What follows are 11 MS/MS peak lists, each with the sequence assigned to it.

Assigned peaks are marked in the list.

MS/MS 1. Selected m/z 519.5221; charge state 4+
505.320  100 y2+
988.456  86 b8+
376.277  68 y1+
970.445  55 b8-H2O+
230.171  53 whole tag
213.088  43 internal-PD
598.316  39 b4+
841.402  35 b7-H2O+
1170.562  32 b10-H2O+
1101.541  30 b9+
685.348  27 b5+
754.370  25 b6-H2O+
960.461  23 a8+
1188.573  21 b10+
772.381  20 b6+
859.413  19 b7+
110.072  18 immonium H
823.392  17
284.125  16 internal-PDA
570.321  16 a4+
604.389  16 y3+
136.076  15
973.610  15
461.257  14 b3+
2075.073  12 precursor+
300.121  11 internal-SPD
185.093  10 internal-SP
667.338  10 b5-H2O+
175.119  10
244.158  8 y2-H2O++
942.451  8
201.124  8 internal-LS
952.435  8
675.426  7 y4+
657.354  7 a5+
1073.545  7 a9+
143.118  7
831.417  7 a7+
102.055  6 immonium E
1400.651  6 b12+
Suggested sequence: [+229.1629]-SSGHSSSELSPDAVEK[+229.1629] (99%)
Modifications: a TMT 6/10/11-plex tag on the N-terminus and a TMT 6/10/11-plex tag on K16
Chemical formula: C81[13C]8H145N21[15N]2O33
Precursor error: +0.4 ppm
Protein: Serine/arginine repetitive matrix protein 2 (SRRM2, Q9UQ35)

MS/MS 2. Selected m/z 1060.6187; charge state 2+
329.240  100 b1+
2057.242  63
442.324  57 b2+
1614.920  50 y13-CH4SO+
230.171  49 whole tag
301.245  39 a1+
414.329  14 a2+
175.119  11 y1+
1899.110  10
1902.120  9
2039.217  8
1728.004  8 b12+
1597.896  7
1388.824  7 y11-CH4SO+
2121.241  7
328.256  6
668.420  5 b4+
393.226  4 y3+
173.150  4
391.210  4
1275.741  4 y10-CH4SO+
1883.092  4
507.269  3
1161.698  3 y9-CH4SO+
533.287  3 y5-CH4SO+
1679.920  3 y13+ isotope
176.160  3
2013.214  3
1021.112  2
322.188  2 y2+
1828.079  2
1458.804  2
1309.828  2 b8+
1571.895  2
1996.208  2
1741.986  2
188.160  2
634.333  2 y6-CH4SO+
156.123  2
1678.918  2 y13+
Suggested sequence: [+229.1629]-VIPELNGK[+229.1629]LTGM[+15.9949]AFR (99%)
Modifications: a TMT 6/10/11-plex tag on the N-terminus, a TMT 6/10/11-plex tag on K8 and oxidation on M12
Chemical formula: C90[13C]8H164N22[15N]2O25S
Precursor error: -0.0 ppm
Protein: Glyceraldehyde-3-phosphate dehydrogenase (GAPDH, P04406)

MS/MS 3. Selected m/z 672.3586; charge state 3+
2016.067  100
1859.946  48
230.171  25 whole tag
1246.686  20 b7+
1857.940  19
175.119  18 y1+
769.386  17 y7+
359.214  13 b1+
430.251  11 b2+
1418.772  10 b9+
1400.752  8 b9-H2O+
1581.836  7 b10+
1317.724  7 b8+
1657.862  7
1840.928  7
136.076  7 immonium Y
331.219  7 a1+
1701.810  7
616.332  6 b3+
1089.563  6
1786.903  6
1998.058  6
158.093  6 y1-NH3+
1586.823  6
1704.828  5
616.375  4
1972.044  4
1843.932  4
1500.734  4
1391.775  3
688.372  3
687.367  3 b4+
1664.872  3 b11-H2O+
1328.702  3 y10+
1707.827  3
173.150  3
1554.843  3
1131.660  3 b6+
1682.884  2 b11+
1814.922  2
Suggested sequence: [+229.1629]-EAWASK[+229.1629]DATYTSAR (99%)
Modifications: a TMT 6/10/11-plex tag on the N-terminus and a TMT 6/10/11-plex tag on K6
Chemical formula: C83[13C]8H141N21[15N]2O28
Precursor error: +0.7 ppm
Protein: DNA replication licensing factor MCM7 (MCM7, P33993)

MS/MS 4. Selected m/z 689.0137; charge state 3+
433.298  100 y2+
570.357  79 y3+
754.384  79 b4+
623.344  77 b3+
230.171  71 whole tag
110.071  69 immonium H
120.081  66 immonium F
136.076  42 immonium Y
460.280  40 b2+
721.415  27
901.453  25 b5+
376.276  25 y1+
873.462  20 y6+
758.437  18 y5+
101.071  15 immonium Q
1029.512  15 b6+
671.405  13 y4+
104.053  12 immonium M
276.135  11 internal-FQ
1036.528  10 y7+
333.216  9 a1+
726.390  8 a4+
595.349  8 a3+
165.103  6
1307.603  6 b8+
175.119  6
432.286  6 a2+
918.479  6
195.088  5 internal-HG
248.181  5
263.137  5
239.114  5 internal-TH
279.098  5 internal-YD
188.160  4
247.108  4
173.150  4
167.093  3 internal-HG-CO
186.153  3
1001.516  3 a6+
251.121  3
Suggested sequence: [+229.1629]-MVYMFQYDSTHGK[+229.1629] (99%)
Modifications: a TMT 6/10/11-plex tag on the N-terminus and a TMT 6/10/11-plex tag on K13
Chemical formula: C88[13C]8H143N19[15N]2O25S2
Precursor error: -1.1 ppm
Protein: Glyceraldehyde-3-phosphate dehydrogenase (GAPDH, P04406)

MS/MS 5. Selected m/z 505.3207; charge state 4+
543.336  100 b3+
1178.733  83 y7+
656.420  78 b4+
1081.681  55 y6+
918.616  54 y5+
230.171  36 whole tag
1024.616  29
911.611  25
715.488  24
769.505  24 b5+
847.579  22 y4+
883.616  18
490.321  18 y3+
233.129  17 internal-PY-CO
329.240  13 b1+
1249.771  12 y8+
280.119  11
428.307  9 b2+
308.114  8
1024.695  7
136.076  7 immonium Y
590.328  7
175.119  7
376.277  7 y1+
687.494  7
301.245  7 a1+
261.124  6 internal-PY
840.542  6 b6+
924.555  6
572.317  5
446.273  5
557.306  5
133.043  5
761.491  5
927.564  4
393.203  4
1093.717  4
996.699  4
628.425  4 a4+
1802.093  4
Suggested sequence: [+229.1629]-VVDLLAPYAK[+229.1629]GGK[+229.1629] (99%)
Modifications: a TMT 6/10/11-plex tag on the N-terminus, a TMT 6/10/11-plex tag on K10 and a TMT 6/10/11-plex tag on K13
Chemical formula: C86[13C]12H163N18[15N]3O23
Precursor error: -0.4 ppm
Protein: ATP synthase F(1) complex subunit beta, mitochondrial (ATP5F1B, P06576)

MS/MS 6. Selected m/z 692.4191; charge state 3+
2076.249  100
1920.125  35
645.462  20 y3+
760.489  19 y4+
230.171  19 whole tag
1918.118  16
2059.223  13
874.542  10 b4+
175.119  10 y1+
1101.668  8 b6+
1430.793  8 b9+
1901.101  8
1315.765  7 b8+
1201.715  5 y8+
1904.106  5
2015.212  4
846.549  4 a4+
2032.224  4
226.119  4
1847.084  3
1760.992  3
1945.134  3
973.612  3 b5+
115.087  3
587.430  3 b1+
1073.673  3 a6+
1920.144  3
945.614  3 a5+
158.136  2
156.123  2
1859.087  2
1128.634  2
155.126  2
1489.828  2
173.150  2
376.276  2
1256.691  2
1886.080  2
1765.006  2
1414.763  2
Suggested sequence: [+229.1629]-K[+229.1629]GTEVQVDDIK[+229.1629]R (99%)
Modifications: a TMT 6/10/11-plex tag on the N-terminus, a TMT 6/10/11-plex tag on K1 and a TMT 6/10/11-plex tag on K11
Chemical formula: C82[13C]12H162N21[15N]3O27
Precursor error: -0.0 ppm
Protein: RuvB-like 2 (RUVBL2, Q9Y230)

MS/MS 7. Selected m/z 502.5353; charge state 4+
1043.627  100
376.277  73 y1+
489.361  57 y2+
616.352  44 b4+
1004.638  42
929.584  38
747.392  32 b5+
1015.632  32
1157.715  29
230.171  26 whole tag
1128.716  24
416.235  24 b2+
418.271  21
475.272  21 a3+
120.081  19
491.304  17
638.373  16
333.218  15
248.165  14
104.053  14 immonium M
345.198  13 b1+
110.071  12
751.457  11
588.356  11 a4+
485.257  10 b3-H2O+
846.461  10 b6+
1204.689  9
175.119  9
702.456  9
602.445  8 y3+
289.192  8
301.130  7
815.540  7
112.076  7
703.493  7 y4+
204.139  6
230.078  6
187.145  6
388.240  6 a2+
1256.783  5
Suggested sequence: [+229.1629]-DASLMVTNDGATILK[+229.1629] (99%)
Modifications: a TMT 6/10/11-plex tag on the N-terminus and a TMT 6/10/11-plex tag on K15
Chemical formula: C81[13C]8H153N19[15N]2O28S
Precursor error: -0.1 ppm
Protein: T-complex protein 1 subunit beta (CCT2, P78371)

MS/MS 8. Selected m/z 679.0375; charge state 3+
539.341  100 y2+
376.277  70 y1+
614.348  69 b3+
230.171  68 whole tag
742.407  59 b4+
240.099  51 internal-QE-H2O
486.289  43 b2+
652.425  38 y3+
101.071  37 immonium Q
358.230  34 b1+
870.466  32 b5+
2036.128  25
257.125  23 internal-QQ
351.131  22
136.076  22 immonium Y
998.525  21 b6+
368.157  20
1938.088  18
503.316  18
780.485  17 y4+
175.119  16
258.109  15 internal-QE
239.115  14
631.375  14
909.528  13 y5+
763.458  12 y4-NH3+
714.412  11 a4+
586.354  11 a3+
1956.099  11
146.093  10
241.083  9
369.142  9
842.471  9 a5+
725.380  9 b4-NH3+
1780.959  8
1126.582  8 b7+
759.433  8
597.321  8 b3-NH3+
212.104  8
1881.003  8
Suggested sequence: [+229.1629]-QQQQQQQEQLYK[+229.1629] (99%)
Modifications: a TMT 6/10/11-plex tag on the N-terminus and a TMT 6/10/11-plex tag on K12
Chemical formula: C82[13C]8H145N23[15N]2O28
Precursor error: +0.3 ppm
Protein: Protein PRRC2B (PRRC2B, Q5JSZ5)

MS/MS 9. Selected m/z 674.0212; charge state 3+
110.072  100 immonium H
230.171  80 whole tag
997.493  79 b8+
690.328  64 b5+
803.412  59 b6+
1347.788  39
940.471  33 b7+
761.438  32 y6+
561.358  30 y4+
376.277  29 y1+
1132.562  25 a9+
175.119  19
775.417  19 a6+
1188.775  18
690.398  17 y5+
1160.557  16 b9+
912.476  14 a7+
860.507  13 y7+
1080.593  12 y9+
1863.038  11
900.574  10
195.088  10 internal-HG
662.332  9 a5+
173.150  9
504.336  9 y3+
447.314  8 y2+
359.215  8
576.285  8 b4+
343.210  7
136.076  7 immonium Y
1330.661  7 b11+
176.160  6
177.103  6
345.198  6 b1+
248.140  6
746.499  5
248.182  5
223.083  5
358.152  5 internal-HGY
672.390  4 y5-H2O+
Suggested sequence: [+229.1629]-DSSGNLHGYVAEGGAK[+229.1629] (99%)
Modifications: a TMT 6/10/11-plex tag on the N-terminus and a TMT 6/10/11-plex tag on K16
Chemical formula: C81[13C]8H140N22[15N]2O29
Precursor error: -0.5 ppm
Protein: Aldehyde dehydrogenase family 16 member A1 (ALDH16A1, Q8IZ83)

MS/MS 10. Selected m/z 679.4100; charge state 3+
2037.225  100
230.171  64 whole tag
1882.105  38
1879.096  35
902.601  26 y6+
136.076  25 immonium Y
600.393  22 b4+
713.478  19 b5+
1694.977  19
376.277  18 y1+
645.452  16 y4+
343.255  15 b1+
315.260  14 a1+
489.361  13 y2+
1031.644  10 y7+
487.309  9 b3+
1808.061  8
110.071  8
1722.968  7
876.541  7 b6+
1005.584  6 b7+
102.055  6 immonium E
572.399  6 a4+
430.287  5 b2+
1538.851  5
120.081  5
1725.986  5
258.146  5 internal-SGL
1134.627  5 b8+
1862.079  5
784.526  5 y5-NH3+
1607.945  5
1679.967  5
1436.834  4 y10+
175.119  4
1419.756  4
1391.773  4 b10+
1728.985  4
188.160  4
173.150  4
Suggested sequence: [+229.1629]-ISGLIYEETRGVLK[+229.1629] (99%)
Modifications: a TMT 6/10/11-plex tag on the N-terminus and a TMT 6/10/11-plex tag on K14
Chemical formula: C87[13C]8H160N20[15N]2O26
Precursor error: -0.1 ppm
Protein: Histone H4 (H4C1, P62805)

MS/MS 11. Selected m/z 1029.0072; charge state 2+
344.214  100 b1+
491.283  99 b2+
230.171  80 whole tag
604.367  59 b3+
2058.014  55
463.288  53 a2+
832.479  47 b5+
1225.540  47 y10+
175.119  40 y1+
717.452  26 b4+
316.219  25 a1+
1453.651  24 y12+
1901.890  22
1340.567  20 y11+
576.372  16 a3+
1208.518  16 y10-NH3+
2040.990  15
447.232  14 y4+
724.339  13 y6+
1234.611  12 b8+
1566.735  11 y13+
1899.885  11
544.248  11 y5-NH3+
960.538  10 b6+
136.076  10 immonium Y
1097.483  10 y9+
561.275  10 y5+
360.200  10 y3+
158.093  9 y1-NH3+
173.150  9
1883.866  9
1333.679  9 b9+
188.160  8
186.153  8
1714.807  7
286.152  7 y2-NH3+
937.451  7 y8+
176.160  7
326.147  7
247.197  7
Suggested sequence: [+229.1629]-NFILDQC[+57.0215]NVYNSGQR (99%)
Modifications: a TMT 6/10/11-plex tag on the N-terminus and carbamidomethylation on C7
Chemical formula: C85[13C]4H138N25[15N]O28S
Precursor error: -0.0 ppm
Protein: Heterogeneous nuclear ribonucleoprotein U-like protein 2 (HNRNPUL2, Q1KMD3)

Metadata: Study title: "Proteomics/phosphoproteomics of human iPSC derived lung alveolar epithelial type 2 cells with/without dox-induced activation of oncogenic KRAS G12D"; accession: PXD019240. Sample from Homo sapiens. Enzyme: trypsin. The instrument used was Q Exactive HF-X. The software merged each recognised isotope cluster into one peak at charge 1.